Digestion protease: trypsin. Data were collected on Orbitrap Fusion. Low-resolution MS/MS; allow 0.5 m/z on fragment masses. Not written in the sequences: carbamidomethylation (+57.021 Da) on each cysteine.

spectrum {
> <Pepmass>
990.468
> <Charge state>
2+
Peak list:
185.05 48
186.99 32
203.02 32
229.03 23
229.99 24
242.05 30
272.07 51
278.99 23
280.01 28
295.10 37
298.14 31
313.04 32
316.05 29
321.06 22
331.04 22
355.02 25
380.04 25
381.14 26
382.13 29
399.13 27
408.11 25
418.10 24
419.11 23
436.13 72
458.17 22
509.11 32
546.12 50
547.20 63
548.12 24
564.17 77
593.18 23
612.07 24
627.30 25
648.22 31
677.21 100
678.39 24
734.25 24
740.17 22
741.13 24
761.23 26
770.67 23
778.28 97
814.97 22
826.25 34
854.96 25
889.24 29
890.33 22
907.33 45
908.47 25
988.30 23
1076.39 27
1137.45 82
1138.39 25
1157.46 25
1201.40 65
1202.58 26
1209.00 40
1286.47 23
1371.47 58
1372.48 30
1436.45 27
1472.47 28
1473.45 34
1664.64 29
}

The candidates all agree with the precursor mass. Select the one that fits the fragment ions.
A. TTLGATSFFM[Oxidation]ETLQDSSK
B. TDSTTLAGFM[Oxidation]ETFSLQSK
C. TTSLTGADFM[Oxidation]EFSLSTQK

Candidate A.

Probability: 99%
Fragment annotation:
b2-H2O 185.05
b2 203.02
b3-H2O 298.14
b3 316.05
y3 321.06
b4-H2O 355.02
y4-H2O 418.10
y4 436.13
y5-H2O 546.12
y5 564.17
y6 677.21
y6 13C 678.39
b8-H2O or y7-NH3 761.23
y7 778.28
y16++ or y8-H2O 889.24
y8 907.33
y8 13C 908.47
y10 1201.40
y10 13C 1202.58
y15 1664.64